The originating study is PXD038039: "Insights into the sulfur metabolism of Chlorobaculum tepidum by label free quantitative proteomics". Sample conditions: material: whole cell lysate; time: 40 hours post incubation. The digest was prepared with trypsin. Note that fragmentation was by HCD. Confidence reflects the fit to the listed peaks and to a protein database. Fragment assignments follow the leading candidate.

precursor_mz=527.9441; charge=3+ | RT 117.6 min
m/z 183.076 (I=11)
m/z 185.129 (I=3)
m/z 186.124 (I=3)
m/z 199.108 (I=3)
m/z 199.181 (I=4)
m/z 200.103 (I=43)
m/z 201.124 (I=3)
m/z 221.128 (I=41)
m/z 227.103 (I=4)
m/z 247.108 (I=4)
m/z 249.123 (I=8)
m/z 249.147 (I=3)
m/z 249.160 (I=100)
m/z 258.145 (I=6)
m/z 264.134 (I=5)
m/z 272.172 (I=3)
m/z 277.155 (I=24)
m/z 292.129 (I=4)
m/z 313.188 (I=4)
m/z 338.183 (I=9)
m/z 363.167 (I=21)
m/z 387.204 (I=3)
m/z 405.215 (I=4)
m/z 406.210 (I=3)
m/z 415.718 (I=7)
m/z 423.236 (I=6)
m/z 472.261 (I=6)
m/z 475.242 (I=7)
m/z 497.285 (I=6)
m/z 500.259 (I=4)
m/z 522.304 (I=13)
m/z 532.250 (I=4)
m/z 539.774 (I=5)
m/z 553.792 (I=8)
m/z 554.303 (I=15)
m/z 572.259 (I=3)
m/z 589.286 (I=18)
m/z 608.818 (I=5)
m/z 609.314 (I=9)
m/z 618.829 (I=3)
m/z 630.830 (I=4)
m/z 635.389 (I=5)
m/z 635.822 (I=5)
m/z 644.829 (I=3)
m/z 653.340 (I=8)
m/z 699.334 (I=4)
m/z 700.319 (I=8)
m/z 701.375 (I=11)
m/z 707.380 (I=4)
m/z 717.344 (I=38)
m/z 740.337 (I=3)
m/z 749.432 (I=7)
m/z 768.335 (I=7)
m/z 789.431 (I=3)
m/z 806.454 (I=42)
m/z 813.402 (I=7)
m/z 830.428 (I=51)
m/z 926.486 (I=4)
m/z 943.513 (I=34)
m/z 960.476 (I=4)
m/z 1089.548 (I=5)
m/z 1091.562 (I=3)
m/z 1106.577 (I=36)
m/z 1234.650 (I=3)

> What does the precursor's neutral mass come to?
It is 1580.810 Da, since (m/z − 1.00728) × 3 gives that value.

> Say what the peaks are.
338.183 = y2+, 475.242 = y3+, 589.286 = y4+, 717.344 = y5+, 830.428 = y6+, 415.718 = y6++, 943.513 = y7+, 472.261 = y7++, 1106.577 = y8+, 553.792 = y8++, 653.340 = y10++, 277.155 = b2+, 572.259 = y4-NH3+, 700.319 = y5-NH3+, 813.402 = y6-NH3+, 926.486 = y7-NH3+, 1089.548 = y8-NH3+, 609.314 = y9-NH3++, 644.829 = y10-NH3++, 701.375 = y11-NH3++, 249.160 = a2+, 185.129 = internal IA, 200.103 = internal AQ, 264.134 = internal QY-CO, 292.129 = internal QY, 313.188 = internal IAQ, 363.167 = internal AQY, 405.215 = internal QYL

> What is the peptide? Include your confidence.
YIAQYLLQNHYR (prob. 99%)
Probably co-isolated: TFGNIVTFR, 2+, precursor 527.79. Ions: 249.123 = b2+, 423.236 = y3+, 522.304 = y4+, 635.389 = y5+, 749.432 = y6+, 806.454 = y7+